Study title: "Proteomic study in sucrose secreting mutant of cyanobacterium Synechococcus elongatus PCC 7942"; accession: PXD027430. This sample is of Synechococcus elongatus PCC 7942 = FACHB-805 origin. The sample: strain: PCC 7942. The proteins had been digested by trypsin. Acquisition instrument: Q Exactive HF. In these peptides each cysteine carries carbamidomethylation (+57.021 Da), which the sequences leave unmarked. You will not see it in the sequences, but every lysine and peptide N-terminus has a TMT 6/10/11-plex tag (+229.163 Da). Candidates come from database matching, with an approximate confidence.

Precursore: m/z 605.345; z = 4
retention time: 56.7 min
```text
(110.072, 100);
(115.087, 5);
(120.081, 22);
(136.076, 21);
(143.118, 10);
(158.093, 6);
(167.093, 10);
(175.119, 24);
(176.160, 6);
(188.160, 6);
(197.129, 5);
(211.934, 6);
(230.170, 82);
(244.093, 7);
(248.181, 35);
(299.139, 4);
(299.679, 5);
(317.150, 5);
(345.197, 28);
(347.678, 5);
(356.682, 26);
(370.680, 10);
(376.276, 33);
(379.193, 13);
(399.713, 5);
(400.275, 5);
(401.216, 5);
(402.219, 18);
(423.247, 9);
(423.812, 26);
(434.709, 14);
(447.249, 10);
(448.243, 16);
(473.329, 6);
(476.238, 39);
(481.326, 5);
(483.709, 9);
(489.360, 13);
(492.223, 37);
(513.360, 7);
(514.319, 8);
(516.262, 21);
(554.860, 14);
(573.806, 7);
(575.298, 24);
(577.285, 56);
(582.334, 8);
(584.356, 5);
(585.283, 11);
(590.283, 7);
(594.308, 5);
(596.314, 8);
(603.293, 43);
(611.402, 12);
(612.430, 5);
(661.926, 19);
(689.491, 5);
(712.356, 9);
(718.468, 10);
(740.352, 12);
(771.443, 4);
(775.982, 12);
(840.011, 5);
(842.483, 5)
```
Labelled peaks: 376.276 [y1 +K], 489.360 [y2 +L], 423.812 [y3++ +K], 481.326 [y4++ +D], 554.860 [y5++ +F], 611.402 [y6++ +L], 661.926 [y7++ +T], 718.468 [y8++ +L], 775.982 [y9++ +D], 840.011 [y10++ +Q], 402.219 [b2 +GD], 516.262 [b3 +N], 603.293 [b4 +S], 740.352 [b5 +H], 370.680 [b5++], 434.709 [b6++ +Q], 492.223 [b7++ +D], 585.283 [b4-H2O], 483.709 [b7-NH3++], 590.283 [b9-H2O++], 575.298 [a4], 712.356 [a5], 244.093 [internal QD], 110.072 [imm(H)], 120.081 [imm(F)], 230.170 [tag ion]
Top candidate: GDNSHQDLTLFDKLK (99%)
PTMs: only the fixed ones; Chemical formula: C99[13C]12H179N24[15N]3O32; Calculated monoisotopic mass: 2417.3523 Da; Share of listed intensity explained: 57%; Bonds covered: 13 of 14; Protein: Restriction endonuclease type IV Mrr domain-containing protein (Synpcc7942_0760, Q31Q77); Residues: 2-16; Protein's organism: Synechococcus elongatus; Order not fixed by the main ion series: G1-D2